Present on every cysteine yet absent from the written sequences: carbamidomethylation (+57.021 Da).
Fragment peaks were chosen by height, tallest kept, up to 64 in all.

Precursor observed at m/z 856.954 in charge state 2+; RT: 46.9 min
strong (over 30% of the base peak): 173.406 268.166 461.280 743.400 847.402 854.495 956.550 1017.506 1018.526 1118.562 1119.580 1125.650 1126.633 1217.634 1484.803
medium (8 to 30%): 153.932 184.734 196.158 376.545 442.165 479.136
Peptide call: VEPGIVTAVFYSFAGR (prob. 90%)
Modifications: none | Formula: C81H121N19O22 | Share of listed intensity explained: 38% | Backbone bonds with an ion: 5 of 15 | Source protein: Uncharacterized protein (FEAC_23570, A0A0D8FRH0) | Protein positions: 57-72 | Species: Ferrimicrobium acidiphilum
Assignments: [(268.166, "internal PGI"), (847.402, "y7"), (1017.506, "y9"), (1118.562, "y10"), (1217.634, "y11"), (1484.803, "y14")]

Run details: Sample from Ferrimicrobium acidiphilum DSM 19497. Sample details: strain: DSM 19497; material: cells. The protease here was trypsin. The spectra come from Orbitrap Fusion, and fragmentation was by HCD.